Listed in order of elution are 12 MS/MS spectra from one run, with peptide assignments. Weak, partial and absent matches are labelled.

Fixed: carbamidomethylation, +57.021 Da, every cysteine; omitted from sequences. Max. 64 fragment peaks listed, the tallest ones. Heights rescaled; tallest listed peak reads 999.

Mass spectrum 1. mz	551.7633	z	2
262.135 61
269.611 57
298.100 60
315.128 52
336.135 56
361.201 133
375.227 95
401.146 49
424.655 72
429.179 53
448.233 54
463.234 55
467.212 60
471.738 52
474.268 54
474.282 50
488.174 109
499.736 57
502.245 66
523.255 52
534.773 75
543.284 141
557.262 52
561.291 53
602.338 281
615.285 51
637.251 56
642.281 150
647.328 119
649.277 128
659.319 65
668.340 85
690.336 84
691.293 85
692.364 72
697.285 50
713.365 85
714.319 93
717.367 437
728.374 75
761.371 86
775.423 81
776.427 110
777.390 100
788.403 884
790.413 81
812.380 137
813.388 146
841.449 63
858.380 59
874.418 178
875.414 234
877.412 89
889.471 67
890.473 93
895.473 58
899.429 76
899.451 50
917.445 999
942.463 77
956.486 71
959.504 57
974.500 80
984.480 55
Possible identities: {"GQEADQLWR": "99%"}
Order not fixed by the main ion series: W8-R9
Ions assigned:
361.201 y2
474.282 y3
602.338 y4
717.367 y5
788.403 y6
917.445 y7
523.255 y8^2
315.128 b3
899.429 y7-H2O
298.100 b3-NH3

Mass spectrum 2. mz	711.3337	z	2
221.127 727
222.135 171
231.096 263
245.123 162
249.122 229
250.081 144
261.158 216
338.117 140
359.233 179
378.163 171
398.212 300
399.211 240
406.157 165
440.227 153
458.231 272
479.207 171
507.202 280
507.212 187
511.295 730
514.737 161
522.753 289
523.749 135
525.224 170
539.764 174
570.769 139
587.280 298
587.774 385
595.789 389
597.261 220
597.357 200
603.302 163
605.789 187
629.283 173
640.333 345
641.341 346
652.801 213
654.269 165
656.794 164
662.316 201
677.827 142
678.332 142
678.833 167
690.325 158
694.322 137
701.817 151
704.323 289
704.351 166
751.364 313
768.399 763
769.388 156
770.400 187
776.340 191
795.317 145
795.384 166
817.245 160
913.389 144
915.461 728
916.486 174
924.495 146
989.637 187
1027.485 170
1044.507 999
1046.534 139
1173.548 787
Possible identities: {"TFEEFQELHNK": "99%"}
Order not fixed by the main ion series: T1-F2, N10-K11
Ions assigned:
261.158 y2
398.212 y3
511.295 y4
640.333 y5
768.399 y6
915.461 y7
458.231 y7^2
1044.507 y8
522.753 y8^2
1173.548 y9
587.280 y9^2
249.122 b2
378.163 b3
507.212 b4
654.269 b5
751.364 y6-NH3
1027.485 y8-NH3
629.283 b10-H2O^2
221.127 a2
406.157 int FEE

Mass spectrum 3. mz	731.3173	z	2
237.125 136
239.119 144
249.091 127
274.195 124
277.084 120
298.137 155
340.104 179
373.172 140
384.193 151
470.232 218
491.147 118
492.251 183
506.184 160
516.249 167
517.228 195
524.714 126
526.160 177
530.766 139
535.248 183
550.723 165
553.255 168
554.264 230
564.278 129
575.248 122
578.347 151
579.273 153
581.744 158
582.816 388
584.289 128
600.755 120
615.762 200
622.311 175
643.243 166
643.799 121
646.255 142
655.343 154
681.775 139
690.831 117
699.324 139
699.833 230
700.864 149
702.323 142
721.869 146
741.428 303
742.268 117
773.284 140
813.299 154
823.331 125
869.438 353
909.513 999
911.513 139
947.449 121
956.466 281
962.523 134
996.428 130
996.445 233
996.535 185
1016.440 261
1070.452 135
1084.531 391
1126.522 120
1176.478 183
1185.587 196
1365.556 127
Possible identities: {"M[Oxidation]ETQSMYVSELK": "90%"}
Order not fixed by the main ion series: M1-E2, M6-K12
Ions assigned:
869.438 y7
956.466 y8
1084.531 y9
1185.587 y10
277.084 b2
506.184 b4
470.232 y8-NH3^2
584.289 y10-H2O^2
249.091 a2

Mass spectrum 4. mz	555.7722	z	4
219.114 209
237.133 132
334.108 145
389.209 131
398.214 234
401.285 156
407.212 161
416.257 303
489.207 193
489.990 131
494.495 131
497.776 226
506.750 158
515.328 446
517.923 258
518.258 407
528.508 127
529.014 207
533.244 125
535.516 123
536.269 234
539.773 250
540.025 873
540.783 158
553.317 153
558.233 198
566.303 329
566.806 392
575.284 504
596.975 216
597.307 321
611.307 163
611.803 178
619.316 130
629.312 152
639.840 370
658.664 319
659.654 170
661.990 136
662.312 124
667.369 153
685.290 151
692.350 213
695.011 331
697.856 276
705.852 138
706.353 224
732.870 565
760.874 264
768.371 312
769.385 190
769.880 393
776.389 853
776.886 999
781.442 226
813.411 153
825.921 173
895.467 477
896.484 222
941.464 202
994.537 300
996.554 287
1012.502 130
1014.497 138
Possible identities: {"M[Oxidation]VADHLQFLHAECHNIIR": "90%"}
Order not fixed by the main ion series: M1-V2, A3-H5, Q7-L9, E12-H14, I16-R18
Ions assigned:
401.285 y3
515.328 y4
941.464 y7
1012.502 y8
506.750 y8^2
575.284 y9^2
769.385 y12^2
825.921 y13^2
658.664 y16^3
536.269 b9^2
760.874 y12-NH3^2
619.316 b6-CH4SO
1014.497 b17-H2O^2
219.114 a2
539.773 parent-CH4SO^4

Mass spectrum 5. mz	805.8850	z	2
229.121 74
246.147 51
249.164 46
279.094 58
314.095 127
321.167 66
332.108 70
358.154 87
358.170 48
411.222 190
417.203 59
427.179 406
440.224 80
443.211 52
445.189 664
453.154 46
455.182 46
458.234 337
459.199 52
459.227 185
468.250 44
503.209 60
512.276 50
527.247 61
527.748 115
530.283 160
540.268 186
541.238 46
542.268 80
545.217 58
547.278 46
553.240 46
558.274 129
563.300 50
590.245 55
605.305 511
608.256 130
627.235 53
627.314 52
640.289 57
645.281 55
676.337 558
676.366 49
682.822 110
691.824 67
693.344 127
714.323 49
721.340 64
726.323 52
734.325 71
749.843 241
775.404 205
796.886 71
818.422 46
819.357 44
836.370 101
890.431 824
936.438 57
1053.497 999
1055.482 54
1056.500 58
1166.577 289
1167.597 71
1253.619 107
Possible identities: {"LDESIYDVAFHSSK": "99%"}
Order not fixed by the main ion series: L1-D2, H11-K14
Ions assigned:
458.234 y4
605.305 y5
676.337 y6
775.404 y7
890.431 y8
1053.497 y9
527.247 y9^2
1166.577 y10
1253.619 y11
627.314 y11^2
691.824 y12^2
229.121 b2
358.154 b3
445.189 b4
558.274 b5
721.340 b6
836.370 b7
440.224 y4-H2O
682.822 y12-H2O^2
427.179 b4-H2O
540.268 b5-H2O
530.283 a5
693.344 a6
796.886 parent-H2O^2
279.094 int YD
314.095 int DES-H2O
332.108 int DES
459.199 int FHSS

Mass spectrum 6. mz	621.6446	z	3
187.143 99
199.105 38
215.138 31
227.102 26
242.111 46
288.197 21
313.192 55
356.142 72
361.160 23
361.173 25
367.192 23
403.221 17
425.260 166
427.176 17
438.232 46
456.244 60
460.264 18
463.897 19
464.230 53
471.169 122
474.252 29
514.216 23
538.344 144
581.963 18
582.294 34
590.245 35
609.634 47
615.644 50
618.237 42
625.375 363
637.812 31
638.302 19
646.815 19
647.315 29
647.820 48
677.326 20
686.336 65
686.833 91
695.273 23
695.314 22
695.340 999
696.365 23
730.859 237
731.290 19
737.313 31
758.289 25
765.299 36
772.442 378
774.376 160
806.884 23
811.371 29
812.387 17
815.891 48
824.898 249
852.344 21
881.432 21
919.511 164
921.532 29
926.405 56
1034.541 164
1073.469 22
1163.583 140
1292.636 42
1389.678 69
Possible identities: {"TLDGALENAQNLGYQGAK": "60%"}
Ions assigned:
1163.583 y11
582.294 y11^2
1292.636 y12
646.815 y12^2
824.898 y16^2
881.432 y17^2
215.138 b2
637.812 y12-H2O^2
638.302 y12-NH3^2
815.891 y16-H2O^2
187.143 a2
615.644 parent-H2O^3
647.315 y12^2 13C

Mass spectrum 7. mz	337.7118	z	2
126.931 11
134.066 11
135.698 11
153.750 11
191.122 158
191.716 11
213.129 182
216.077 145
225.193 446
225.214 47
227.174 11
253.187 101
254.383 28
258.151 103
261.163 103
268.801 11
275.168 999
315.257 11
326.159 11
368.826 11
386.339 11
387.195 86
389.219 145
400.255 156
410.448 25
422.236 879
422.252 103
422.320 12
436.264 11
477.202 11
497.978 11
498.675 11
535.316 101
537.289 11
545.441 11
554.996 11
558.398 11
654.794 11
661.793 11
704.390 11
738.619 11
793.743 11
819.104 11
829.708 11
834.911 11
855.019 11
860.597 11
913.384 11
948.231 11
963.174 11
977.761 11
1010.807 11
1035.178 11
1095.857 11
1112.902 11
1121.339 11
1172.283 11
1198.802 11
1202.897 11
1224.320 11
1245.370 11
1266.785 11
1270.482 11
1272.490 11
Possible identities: unknown

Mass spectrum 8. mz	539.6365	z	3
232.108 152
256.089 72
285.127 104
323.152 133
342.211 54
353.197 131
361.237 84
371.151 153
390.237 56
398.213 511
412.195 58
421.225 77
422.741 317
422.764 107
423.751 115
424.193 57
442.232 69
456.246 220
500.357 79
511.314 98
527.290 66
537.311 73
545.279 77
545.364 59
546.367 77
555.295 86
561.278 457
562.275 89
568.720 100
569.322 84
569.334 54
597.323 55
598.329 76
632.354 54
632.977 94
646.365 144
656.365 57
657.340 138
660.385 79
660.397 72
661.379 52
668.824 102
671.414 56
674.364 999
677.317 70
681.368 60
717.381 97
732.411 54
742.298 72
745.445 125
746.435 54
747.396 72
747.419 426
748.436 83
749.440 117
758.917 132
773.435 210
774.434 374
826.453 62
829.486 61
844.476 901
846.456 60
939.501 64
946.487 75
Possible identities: {"FHLYLVPSDALLTK": "99%"}
Order not fixed by the main ion series: F1-L3, A10-K14
Ions assigned:
545.364 y5
660.397 y6
747.419 y7
844.476 y8
422.741 y8^2
398.213 b3
561.278 b4
674.364 b5
773.435 b6
826.453 y8-H2O
656.365 b5-H2O
939.501 b8-H2O
646.365 a5
390.237 int LYL
597.323 int PSDALL

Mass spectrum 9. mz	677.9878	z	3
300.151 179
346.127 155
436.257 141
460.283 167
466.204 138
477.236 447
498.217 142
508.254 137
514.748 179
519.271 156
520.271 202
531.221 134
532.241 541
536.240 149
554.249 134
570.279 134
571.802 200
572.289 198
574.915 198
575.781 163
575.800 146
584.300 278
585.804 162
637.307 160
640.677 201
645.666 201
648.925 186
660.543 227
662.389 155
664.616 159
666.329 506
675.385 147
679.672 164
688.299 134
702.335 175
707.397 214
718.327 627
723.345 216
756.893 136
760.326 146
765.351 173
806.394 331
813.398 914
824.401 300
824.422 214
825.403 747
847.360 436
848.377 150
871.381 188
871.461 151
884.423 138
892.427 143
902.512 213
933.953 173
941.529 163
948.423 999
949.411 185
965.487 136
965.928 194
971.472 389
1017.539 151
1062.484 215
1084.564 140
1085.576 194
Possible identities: {"HGVCVLGTFITEWNEGGR": "90%"}
Order not fixed by the main ion series: H1-L6, N14-R18
Ions assigned:
532.241 y5
718.327 y6
847.360 y7
948.423 y8
666.329 b6
723.345 b7
824.401 b8
971.472 b9
1084.564 b10
466.204 y8-NH3^2
806.394 b8-H2O
477.236 b9-H2O^2
584.300 b11-H2O^2
892.427 b16-NH3^2

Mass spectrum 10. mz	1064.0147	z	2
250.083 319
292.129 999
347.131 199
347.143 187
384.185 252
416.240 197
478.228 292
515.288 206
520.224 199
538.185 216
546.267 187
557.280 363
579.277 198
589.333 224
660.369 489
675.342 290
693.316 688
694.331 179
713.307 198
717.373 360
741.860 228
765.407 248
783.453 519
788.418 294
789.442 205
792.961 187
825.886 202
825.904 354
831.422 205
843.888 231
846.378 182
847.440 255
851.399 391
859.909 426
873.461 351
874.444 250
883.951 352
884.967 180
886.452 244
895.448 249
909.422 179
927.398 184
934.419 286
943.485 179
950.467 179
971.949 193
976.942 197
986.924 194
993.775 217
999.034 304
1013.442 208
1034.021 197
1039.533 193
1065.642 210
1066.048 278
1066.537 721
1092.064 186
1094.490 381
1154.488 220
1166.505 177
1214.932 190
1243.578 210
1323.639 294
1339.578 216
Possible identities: {"LFLSQAGAGSTCQINTSVCL": "90%"}
Order not fixed by the main ion series: L1-Q5, G9-T11, C12-I14, S17-V18, C19-L20
Ions assigned:
292.129 y2
478.228 y4
579.277 y5
693.316 y6
1094.490 y9
1339.578 y12
589.333 b5
660.369 b6
717.373 b7
788.418 b8

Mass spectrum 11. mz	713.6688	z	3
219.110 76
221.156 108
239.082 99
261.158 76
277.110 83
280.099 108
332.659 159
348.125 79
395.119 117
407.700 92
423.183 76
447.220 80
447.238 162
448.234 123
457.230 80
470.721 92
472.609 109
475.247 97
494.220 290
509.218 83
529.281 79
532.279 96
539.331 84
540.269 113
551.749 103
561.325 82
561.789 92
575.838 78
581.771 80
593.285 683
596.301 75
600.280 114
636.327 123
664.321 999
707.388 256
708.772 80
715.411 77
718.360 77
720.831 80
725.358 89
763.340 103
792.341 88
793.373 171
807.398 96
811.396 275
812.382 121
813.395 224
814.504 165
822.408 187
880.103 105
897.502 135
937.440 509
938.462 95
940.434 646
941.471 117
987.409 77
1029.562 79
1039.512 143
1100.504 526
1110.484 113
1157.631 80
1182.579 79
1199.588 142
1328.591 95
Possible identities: {"EPRVEEAEVSHQRCQER": "60%"}
Ions assigned:
1100.504 y8
1199.588 y9
600.280 y9^2
1328.591 y10
811.396 b7
940.434 b8
470.721 b8^2
1039.512 b9
793.373 b7-H2O

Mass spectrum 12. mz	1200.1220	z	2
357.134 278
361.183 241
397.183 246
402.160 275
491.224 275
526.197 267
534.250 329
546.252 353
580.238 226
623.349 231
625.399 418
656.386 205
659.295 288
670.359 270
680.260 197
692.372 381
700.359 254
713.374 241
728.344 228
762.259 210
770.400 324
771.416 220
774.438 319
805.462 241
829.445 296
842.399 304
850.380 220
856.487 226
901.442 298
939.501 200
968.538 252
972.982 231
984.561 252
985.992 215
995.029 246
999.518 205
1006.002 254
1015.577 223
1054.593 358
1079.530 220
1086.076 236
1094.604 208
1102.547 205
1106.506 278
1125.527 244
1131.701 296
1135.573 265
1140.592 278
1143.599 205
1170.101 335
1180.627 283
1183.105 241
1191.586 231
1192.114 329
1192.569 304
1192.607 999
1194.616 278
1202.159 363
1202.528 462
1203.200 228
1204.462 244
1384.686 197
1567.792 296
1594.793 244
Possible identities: {"IANDNSLNHEYLPILGLAEFR": "90%"}
Order not fixed by the main ion series: A2-L7, H9-L12, P13-I14, G16-L17, A18-R21
Ions assigned:
692.372 y6
805.462 y7
1015.577 y9
1143.599 y20^2
728.344 b7
842.399 b8
1594.793 b14
939.501 b17^2
700.359 a7
1191.586 parent-NH3^2

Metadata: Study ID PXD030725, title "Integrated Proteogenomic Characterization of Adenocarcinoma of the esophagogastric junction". The sample was sourced from Homo sapiens. Recorded for this sample: material: esophagogastric junction tissue. Cleavage enzyme: trypsin. Instrument of acquisition: autoflex.